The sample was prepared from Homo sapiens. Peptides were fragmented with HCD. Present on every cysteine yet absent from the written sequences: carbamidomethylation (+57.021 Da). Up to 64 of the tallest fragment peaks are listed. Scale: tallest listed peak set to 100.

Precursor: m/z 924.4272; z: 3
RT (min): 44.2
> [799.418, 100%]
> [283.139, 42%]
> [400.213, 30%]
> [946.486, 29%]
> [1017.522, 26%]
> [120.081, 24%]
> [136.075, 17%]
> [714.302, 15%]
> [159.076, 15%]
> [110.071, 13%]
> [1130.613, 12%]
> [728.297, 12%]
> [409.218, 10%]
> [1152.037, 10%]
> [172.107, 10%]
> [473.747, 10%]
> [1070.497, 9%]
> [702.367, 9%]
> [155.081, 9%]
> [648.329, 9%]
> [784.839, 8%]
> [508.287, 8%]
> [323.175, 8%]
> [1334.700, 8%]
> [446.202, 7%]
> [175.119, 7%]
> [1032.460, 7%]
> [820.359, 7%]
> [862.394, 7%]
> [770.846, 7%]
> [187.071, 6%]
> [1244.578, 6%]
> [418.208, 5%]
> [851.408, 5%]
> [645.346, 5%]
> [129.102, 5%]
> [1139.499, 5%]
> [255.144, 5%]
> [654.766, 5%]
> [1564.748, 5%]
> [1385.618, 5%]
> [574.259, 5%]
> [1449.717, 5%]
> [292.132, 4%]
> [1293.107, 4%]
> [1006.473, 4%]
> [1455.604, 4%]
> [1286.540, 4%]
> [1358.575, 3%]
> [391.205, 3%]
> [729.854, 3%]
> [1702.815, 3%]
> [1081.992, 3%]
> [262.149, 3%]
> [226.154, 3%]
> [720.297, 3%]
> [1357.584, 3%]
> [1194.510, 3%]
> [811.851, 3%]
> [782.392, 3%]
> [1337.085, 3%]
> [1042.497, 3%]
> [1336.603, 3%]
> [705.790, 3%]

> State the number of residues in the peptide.
A total of 25 residues.

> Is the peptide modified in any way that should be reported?
Nope.

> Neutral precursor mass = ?
The neutral mass is 2770.260 Da, from (m/z − 1.00728) × 3.

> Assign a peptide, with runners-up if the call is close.
DAPGQYGAYFHDDGFLAFPGHVFSR
Certainty: 0.99
Alternative assignments: -

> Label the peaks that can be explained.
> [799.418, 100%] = y7
> [283.139, 42%] = int. PGQ
> [400.213, 30%] = y7^2+
> [946.486, 29%] = y8
> [1017.522, 26%] = y9
> [120.081, 24%] = immonium F
> [136.075, 17%] = immonium Y
> [714.302, 15%] = unassigned
> [159.076, 15%] = a2
> [110.071, 13%] = immonium H
> [1130.613, 12%] = y10
> [728.297, 12%] = unassigned
> [409.218, 10%] = y3
> [1152.037, 10%] = y20^2+
> [172.107, 10%] = unassigned
> [473.747, 10%] = y8^2+
> [1070.497, 9%] = y19^2+
> [702.367, 9%] = y6
> [155.081, 9%] = int. PG
> [648.329, 9%] = unassigned
> [784.839, 8%] = unassigned
> [508.287, 8%] = y4
> [323.175, 8%] = y5^2+
> [1334.700, 8%] = y12
> [446.202, 7%] = int. PGQY
> [175.119, 7%] = y1
> [1032.460, 7%] = unassigned
> [820.359, 7%] = unassigned
> [862.394, 7%] = unassigned
> [770.846, 7%] = unassigned
> [187.071, 6%] = b2
> [1244.578, 6%] = y22^2+
> [418.208, 5%] = unassigned
> [851.408, 5%] = y15^2+
> [645.346, 5%] = y5
> [129.102, 5%] = unassigned
> [1139.499, 5%] = unassigned
> [255.144, 5%] = unassigned
> [654.766, 5%] = unassigned
> [1564.748, 5%] = y14
> [1385.618, 5%] = unassigned
> [574.259, 5%] = int. PGQYGA
> [1449.717, 5%] = y13
> [292.132, 4%] = unassigned
> [1293.107, 4%] = y23^2+
> [1006.473, 4%] = y17^2+
> [1455.604, 4%] = unassigned
> [1286.540, 4%] = unassigned
> [1358.575, 3%] = unassigned
> [391.205, 3%] = y3-18
> [729.854, 3%] = unassigned
> [1702.815, 3%] = unassigned
> [1081.992, 3%] = unassigned
> [262.149, 3%] = y2
> [226.154, 3%] = unassigned
> [720.297, 3%] = unassigned
> [1357.584, 3%] = unassigned
> [1194.510, 3%] = unassigned
> [811.851, 3%] = unassigned
> [782.392, 3%] = y7-17
> [1337.085, 3%] = unassigned
> [1042.497, 3%] = unassigned
> [1336.603, 3%] = unassigned
> [705.790, 3%] = unassigned